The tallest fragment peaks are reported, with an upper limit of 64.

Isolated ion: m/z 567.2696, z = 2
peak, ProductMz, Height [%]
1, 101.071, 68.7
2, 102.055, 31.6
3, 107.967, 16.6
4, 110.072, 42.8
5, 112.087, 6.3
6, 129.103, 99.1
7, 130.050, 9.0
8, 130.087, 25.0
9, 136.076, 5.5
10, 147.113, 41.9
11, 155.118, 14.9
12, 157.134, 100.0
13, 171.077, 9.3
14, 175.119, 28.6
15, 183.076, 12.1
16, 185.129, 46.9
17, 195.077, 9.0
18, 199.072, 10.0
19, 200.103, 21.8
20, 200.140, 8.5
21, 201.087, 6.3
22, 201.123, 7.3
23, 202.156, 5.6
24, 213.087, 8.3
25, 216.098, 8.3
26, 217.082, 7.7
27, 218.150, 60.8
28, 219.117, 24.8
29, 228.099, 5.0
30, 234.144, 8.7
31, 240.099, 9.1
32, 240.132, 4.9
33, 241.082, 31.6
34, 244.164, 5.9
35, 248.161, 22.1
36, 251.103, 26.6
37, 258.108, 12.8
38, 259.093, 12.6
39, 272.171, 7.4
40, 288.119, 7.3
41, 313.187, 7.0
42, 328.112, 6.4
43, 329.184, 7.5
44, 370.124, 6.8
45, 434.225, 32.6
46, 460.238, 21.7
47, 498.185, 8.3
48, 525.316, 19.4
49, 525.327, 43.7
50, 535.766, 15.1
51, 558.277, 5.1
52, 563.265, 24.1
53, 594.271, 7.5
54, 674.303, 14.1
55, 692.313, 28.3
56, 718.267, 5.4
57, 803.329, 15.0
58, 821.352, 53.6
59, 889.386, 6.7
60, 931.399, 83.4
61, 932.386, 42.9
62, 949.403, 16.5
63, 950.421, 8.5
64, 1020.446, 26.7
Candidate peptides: {"LAQEEESEAK": "99%"}
Modified residues: none | Molecular formula: C46H76N12O21 | Precursor error: -0.1 ppm | Matched intensity: 69% | Bond coverage: 8 of 9 | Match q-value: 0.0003 | Source protein: Pescadillo homolog (PES1, O00541) | Position in protein: 524-533 | Protein's organism: Homo sapiens | Order not fixed by the main ion series: S7-E8
Fragment ions: 101.071 -> Q immonium, 102.055 -> E immonium, 129.103 -> y1-H2O, 130.087 -> y1-NH3, 147.113 -> y1, 157.134 -> a2, 183.076 -> int(EA-H2O), 185.129 -> b2, 199.072 -> int(ES-H2O), 200.103 -> int(AQ), 200.140 -> y2-H2O, 201.087 -> int(EA), 201.123 -> y2-NH3, 217.082 -> int(ES), 218.150 -> y2, 240.099 -> int(QE-H2O), 241.082 -> int(EE-H2O), 258.108 -> int(QE), 259.093 -> int(EE), 288.119 -> int(SEA), 313.187 -> b3, 329.184 -> y3-H2O, 434.225 -> y4, 563.265 -> y5, 674.303 -> y6-H2O, 692.313 -> y6, 821.352 -> y7, 931.399 -> y8-H2O, 932.386 -> y8-NH3, 949.403 -> y8, 1020.446 -> y9

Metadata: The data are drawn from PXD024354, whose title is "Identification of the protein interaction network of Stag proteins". Organism of origin: Homo sapiens. Recorded for this sample: strain: HCT116 RAD21-mAID-mClover OsTIR1; material: chromatin-bound protein immunoprecipitate. Proteolysis: trypsin. Analysis was carried out on Q Exactive. Processing: isotope clusters collapsed and converted to charge 1; other peaks left as measured.